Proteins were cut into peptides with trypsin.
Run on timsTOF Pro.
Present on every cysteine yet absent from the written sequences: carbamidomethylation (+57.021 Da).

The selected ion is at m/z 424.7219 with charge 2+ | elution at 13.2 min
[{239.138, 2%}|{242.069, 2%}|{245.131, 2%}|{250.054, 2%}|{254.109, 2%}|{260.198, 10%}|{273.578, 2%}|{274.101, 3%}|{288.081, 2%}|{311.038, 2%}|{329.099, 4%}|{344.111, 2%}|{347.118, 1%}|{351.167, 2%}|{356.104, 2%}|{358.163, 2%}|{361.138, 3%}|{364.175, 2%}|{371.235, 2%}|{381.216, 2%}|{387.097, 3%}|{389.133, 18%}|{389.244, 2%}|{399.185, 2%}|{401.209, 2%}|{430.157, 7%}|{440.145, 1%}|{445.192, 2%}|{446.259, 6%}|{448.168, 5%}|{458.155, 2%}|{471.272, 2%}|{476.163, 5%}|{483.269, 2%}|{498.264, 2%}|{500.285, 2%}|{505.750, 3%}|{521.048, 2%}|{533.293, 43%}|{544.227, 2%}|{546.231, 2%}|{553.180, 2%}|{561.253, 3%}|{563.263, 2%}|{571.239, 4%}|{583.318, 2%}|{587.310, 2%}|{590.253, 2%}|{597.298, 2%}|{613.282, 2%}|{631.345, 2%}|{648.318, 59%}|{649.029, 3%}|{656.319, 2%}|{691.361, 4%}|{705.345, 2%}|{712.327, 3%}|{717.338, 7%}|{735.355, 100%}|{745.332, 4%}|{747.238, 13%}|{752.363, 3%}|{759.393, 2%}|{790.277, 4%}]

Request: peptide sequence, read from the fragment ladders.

Precursor m/z 424.7219 at 2+ works out to 847.429 Da neutral mass.

y ladder from the C-terminus, baseline water + proton = 19.018:
y2 260.198: +241.180 = possibly K + L/I
y3 389.244: +129.046 = E
y4 446.259: +57.015 = G
y5 533.293: +87.034 = S
y6 648.318: +115.025 = D
y7 735.355: +87.037 = S
From the last y ion up to MH+: 113.08 = L/I

The steps fix LSDSGE(241.180 Da), where a mass stands for residues that they leave open. L is written for L/I.

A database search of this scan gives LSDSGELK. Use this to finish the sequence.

241.180 Da is LK, whose residues add up to 241.179.
The whole peptide comes to 847.429 Da, against 847.429 measured.

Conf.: 99%
Annotated peaks: 735.355 is y7, 648.318 is y6, 533.293 is y5, 389.133 is int. DSGE, 260.198 is y2, 717.338 is y7-H2O, 446.259 is y4, 571.239 is b6-H2O, 371.235 is y3-H2O, 389.244 is y3, 347.118 is int. SDSG